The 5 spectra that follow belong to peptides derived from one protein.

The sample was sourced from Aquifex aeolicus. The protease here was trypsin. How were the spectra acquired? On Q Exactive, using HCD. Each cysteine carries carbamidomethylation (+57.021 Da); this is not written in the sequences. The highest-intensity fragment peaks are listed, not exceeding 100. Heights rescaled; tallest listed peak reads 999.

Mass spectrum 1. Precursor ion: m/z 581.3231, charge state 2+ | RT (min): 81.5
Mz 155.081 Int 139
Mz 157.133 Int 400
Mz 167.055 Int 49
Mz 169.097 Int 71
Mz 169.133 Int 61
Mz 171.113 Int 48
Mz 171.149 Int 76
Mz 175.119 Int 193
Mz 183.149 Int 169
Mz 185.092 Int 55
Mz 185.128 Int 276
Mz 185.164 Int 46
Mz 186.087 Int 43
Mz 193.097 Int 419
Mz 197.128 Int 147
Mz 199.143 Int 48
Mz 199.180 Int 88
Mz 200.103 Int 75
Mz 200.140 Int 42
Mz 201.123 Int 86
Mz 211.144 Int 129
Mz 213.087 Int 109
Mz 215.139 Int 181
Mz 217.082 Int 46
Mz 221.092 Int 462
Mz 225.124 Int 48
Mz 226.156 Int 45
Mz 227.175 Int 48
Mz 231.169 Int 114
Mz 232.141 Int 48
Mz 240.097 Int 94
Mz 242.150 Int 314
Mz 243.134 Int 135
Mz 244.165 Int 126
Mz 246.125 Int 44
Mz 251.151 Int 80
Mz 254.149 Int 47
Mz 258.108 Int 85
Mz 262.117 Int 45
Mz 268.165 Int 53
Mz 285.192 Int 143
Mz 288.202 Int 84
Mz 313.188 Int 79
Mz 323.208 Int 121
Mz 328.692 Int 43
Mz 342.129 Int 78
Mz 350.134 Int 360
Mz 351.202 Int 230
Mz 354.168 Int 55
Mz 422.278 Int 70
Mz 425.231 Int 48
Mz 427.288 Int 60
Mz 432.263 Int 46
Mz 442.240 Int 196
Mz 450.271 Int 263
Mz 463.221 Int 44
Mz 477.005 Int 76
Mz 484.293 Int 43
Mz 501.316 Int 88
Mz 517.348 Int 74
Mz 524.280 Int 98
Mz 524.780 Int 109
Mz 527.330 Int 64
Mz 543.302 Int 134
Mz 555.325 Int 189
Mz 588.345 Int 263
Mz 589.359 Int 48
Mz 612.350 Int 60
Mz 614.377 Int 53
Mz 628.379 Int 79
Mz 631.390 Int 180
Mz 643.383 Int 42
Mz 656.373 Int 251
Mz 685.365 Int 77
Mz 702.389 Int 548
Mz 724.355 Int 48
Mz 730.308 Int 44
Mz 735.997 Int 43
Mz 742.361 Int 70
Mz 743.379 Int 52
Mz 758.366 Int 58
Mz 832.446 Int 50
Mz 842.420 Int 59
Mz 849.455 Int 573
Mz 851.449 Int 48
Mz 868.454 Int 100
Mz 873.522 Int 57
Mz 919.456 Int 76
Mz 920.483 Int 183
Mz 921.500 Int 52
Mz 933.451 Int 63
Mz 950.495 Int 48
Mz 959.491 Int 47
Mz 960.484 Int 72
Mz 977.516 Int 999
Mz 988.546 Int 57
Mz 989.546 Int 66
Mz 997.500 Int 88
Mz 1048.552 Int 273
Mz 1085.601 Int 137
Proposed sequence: LAGAFNSNVIR (confidence 99%)
Annotation:
- 977.516: y9
- 849.455: y7
- 702.389: y6
- 157.133: a2
- 242.150: b3
- 185.128: b2
- 1048.552: y10
- 588.345: y5
- 442.240: b5-H2O
- 175.119: y1
- 285.192: a4
- 524.780: y10++
- 501.316: y4
- 288.202: y2
- 313.188: b4
- 685.365: y6-NH3
- 200.103: internal-AGA
- 960.484: y9-NH3
- 425.231: y7++

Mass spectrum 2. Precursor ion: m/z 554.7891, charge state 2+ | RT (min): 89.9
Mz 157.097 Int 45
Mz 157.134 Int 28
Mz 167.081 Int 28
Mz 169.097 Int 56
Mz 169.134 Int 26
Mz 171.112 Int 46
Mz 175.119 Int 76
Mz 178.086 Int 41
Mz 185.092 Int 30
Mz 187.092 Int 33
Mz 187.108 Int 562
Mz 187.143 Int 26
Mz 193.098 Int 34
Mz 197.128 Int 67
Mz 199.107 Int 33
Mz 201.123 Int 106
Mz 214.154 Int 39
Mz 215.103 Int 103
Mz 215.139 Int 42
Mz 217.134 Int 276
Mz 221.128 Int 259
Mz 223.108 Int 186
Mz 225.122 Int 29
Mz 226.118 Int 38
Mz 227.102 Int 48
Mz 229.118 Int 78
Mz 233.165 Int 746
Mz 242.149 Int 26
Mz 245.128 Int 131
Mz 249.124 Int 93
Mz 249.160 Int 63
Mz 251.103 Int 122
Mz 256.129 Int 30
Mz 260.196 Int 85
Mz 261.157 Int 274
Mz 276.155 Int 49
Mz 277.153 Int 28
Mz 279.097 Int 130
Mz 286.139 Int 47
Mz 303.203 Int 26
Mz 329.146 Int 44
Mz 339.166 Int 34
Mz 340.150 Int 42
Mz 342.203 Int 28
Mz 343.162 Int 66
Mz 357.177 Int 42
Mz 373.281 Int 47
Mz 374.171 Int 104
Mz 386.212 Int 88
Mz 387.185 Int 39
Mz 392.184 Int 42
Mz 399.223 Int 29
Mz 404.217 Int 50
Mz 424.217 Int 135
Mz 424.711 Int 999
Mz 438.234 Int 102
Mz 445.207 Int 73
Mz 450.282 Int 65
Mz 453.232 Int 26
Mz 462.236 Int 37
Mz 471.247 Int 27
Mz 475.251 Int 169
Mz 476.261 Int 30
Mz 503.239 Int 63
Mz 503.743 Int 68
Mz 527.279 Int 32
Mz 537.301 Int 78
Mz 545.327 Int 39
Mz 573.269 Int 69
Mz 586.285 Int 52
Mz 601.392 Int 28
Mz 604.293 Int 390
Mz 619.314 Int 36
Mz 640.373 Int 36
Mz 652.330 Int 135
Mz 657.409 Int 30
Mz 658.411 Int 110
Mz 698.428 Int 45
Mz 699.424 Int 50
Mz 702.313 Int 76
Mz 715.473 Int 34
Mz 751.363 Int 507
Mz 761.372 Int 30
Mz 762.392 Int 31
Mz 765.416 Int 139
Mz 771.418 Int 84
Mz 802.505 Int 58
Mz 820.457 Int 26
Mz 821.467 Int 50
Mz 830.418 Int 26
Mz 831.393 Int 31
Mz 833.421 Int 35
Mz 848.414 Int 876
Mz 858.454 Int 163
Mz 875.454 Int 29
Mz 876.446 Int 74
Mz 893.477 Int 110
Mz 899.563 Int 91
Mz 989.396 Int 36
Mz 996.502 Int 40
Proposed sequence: FLPFEAQEK (confidence 99%)
Annotation:
- 424.711: y7++
- 848.414: y7
- 233.165: a2
- 751.363: y6
- 604.293: y5
- 217.134: internal-PF-CO
- 261.157: b2
- 475.251: y4
- 245.128: internal-PF
- 374.171: internal-PFE
- 702.313: internal-PFEAQE
- 445.207: internal-PFEA
- 573.269: internal-PFEAQ
- 586.285: y5-H2O
- 404.217: y3
- 276.155: y2
- 329.146: internal-EAQ
- 387.185: y3-NH3
- 833.421: b7
- 831.393: y7-NH3

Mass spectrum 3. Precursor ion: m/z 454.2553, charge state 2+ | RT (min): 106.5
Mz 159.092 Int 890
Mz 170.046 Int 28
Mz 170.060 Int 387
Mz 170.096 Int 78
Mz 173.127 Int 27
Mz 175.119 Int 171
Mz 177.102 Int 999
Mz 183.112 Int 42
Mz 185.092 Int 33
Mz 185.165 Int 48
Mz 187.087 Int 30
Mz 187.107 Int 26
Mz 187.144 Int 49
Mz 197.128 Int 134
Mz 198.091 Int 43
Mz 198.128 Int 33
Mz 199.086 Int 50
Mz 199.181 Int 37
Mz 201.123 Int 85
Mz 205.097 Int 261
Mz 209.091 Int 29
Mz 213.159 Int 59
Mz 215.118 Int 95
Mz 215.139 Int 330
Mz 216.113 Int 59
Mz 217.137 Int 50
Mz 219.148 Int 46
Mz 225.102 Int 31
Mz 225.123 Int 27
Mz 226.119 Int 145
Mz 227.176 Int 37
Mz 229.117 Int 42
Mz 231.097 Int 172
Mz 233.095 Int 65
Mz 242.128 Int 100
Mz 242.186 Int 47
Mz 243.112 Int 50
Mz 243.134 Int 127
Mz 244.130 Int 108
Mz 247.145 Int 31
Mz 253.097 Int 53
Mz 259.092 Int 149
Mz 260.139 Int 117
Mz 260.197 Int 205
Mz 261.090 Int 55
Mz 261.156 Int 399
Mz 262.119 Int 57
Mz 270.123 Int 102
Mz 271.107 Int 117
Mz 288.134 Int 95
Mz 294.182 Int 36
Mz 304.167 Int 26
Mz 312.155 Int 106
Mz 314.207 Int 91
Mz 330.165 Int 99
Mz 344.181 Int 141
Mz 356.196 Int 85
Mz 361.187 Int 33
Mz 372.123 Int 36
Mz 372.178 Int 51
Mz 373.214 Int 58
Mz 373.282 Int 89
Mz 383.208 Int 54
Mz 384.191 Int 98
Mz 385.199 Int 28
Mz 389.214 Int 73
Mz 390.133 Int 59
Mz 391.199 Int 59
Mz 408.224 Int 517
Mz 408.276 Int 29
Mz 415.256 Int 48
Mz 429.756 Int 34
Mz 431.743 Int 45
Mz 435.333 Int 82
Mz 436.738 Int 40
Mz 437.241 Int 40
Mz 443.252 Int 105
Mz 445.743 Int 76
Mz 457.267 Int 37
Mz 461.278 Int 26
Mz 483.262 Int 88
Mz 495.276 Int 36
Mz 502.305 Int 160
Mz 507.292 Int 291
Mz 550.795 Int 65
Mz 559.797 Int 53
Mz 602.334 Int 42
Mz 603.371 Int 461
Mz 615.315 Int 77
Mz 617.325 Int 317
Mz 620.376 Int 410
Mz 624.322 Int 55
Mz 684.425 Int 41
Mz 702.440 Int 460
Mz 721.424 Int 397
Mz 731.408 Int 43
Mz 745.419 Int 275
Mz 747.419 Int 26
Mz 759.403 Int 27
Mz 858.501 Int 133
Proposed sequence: WTLVFNK (confidence 99%)
Annotation:
- 159.092: imm W
- 408.224: y3
- 620.376: y5
- 261.156: y2
- 721.424: y6
- 507.292: y4
- 260.139: a2
- 244.130: y2-NH3
- 270.123: b2-H2O
- 288.134: b2
- 314.207: internal-TLV
- 445.743: prec-NH3++
- 391.199: y3-NH3
- 383.208: b3-H2O
- 361.187: internal-VFN
- 461.278: internal-TLVF

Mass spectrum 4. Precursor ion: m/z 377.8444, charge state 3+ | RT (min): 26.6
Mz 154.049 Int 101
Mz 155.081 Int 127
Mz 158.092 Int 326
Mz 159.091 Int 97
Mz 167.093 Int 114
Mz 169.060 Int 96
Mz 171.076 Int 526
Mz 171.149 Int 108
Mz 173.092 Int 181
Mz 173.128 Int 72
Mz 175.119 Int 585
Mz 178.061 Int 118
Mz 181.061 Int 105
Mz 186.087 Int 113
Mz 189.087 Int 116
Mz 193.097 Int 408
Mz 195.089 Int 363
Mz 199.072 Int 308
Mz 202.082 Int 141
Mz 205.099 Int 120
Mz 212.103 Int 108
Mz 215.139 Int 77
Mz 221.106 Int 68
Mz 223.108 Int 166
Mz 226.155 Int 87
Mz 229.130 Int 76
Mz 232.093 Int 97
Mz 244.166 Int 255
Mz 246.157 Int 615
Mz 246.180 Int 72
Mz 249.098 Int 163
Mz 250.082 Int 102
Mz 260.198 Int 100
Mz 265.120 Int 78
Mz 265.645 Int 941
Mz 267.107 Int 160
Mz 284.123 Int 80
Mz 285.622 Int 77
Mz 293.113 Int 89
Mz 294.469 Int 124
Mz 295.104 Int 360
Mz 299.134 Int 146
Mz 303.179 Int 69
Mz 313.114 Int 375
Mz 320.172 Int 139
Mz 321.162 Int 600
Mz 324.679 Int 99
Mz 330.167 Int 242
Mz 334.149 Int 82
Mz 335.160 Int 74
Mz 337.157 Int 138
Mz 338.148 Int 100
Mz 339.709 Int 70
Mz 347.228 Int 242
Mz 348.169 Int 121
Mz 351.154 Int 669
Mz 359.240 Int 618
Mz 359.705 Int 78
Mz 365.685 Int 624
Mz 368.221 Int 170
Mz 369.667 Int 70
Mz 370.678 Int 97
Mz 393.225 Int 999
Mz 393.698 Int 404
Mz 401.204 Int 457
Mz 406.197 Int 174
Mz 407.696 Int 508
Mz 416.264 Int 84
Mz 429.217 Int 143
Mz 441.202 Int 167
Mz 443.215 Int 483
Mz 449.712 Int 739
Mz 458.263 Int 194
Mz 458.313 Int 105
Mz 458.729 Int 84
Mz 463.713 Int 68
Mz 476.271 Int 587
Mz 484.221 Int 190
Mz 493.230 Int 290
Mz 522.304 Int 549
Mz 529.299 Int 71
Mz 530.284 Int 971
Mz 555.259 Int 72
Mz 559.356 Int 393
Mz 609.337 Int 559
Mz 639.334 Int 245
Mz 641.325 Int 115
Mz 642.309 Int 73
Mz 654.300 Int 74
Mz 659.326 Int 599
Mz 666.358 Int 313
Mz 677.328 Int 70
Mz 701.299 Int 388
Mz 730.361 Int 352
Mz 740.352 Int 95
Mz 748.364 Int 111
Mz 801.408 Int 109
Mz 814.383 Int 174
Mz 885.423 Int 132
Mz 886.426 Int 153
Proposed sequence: ESNAAEHFAR (confidence 99%)
Annotation:
- 393.225: y3
- 530.284: y4
- 265.645: y4++
- 449.712: y8-NH3++
- 365.685: y6++
- 246.157: y2
- 321.162: y5-H2O++
- 659.326: y5
- 175.119: y1
- 401.204: y7++
- 313.114: b3-H2O
- 730.361: y6
- 158.092: y1-NH3
- 199.072: b2-H2O
- 493.230: y9-NH3++
- 330.167: y5++
- 189.087: a2
- 801.408: y7
- 338.148: internal-AEH
- 229.130: y2-NH3

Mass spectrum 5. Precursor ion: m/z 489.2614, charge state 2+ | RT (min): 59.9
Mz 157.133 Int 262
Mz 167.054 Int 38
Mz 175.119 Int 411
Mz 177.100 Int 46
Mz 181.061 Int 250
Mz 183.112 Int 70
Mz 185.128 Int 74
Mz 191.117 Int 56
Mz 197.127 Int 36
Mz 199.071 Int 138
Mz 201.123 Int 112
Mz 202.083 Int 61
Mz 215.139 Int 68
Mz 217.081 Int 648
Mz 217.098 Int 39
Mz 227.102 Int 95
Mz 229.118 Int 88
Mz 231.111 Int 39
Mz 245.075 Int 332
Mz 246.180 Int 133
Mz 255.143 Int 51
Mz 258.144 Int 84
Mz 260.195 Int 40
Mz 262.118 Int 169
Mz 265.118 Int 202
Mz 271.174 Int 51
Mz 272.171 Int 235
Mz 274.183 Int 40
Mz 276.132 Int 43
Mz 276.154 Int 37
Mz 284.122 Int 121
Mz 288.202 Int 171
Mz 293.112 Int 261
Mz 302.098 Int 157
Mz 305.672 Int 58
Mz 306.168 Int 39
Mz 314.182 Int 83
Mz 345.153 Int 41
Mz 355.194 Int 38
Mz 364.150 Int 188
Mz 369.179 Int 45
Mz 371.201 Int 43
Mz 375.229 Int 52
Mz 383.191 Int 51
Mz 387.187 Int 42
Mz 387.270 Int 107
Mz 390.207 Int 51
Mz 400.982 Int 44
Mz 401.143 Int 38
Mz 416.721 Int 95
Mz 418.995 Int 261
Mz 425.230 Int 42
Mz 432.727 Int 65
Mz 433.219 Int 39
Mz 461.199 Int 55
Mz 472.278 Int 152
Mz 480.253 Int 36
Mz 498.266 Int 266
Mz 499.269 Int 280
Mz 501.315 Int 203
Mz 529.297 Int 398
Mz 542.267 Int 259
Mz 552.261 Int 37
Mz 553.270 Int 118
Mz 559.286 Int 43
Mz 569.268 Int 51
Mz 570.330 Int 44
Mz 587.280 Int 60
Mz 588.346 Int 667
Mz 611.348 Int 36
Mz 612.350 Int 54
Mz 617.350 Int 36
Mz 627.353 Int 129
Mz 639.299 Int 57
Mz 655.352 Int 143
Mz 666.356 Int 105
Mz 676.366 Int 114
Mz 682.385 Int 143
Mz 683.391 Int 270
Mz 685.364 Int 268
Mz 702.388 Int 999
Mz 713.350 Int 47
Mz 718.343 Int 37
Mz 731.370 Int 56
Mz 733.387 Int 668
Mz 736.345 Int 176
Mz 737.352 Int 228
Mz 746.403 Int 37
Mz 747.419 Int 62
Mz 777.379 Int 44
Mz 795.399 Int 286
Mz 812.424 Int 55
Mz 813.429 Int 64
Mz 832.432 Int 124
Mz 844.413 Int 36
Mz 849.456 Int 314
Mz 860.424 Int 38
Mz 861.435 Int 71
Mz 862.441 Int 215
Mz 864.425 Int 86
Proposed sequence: GAFNSNVIR (confidence 99%)
Annotation:
- 702.388: y6
- 588.346: y5
- 175.119: y1
- 849.456: y7
- 685.364: y6-NH3
- 501.315: y4
- 288.202: y2
- 832.432: y7-NH3
- 387.270: y3
- 416.721: y7-NH3++
- 271.174: y2-NH3
- 570.330: y5-H2O
- 276.132: b3
- 425.230: y7++
- 480.253: prec-H2O++

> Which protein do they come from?
ATP synthase gamma chain (atpG, O67829).

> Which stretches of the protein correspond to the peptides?
LAGAFNSNVIR (89-99), GAFNSNVIR (91-99), FLPFEAQEK (191-199), ESNAAEHFAR (235-244), WTLVFNK (262-268).

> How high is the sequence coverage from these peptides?
In residues: 37 of 291, or 13%.